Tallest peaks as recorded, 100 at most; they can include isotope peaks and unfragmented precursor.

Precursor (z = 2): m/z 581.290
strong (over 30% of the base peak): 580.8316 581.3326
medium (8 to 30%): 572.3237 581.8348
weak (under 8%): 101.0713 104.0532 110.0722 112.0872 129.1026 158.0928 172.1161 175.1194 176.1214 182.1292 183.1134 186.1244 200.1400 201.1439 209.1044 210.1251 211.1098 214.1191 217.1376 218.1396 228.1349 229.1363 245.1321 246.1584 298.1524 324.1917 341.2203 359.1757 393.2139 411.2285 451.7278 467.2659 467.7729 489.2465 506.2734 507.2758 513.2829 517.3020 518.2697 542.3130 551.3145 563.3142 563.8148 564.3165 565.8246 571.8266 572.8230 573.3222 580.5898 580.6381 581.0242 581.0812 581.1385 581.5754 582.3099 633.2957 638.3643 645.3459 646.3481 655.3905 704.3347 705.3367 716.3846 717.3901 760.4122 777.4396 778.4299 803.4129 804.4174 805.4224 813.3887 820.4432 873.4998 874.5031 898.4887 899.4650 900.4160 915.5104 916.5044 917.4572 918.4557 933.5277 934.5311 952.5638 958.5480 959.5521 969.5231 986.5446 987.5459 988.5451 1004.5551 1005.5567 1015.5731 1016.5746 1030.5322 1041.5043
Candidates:
  MLNVADNTGAR 99%
Elemental formula: C46H80N16O17S
Monoisotopic mass: 1160.5608 Da
Labelled peaks:
y1: 175.1194
y2: 246.1584
y5: 518.2697
y6: 633.2957
y7: 704.3347
y8: 803.4129
y9: 917.4572
y10: 1030.5322
b2: 245.1321
b3: 359.1757
y1-NH3: 158.0928
y9-NH3: 900.4160
a2: 217.1376
immonium M: 104.0532
immonium R-NH3: 112.0872
y1 isotope: 176.1214
a2 isotope: 218.1396
y7 isotope: 705.3367
y8 isotope: 804.4174
y8 2nd isotope: 805.4224
y9 isotope: 918.4557

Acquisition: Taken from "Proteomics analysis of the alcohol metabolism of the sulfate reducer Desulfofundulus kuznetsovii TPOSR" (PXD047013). Material from Desulfofundulus sp. TPOSR was analysed. Sample conditions: strain: TPOSR (DSM 110707); genome: GCF_011393055.1; material: cells; treatment: lactate (20 mM) as electron donor; time: mid-exponential phase. Peptides were produced with trypsin as the protease. Measured on Orbitrap Exploris 480 (HCD).